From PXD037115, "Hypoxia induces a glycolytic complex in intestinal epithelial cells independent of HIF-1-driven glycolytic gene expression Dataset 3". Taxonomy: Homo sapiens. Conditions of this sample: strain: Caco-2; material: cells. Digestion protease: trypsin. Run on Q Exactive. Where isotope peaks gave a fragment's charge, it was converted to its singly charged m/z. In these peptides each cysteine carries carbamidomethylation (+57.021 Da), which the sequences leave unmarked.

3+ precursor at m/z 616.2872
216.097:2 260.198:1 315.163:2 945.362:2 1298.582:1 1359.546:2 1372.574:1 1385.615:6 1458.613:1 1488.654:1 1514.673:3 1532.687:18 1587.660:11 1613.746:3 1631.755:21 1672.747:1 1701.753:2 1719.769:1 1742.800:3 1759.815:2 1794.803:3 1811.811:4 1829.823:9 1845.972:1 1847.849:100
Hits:
- SQVFSTAADGQTQVEIK with a calcium ion in place of two protons (+37.947 Da) (unlocalised) | 90%
From protein: Stress-70 protein, mitochondrial (HSPA9, P38646) | Position in protein: 469-485 | Organism: Homo sapiens | Observed mass: 1845.840 Da
Peak labels: 216.097 = b2, 260.198 = y2, 315.163 = b3, 945.362 = b9, 1298.582 = y12, 1359.546 = b13, 1385.615 = y13, 1458.613 = b14, 1514.673 = y14-H2O, 1532.687 = y14, 1587.660 = b15, 1613.746 = y15-H2O, 1631.755 = y15, 1742.800 = y16-NH3, 1759.815 = y16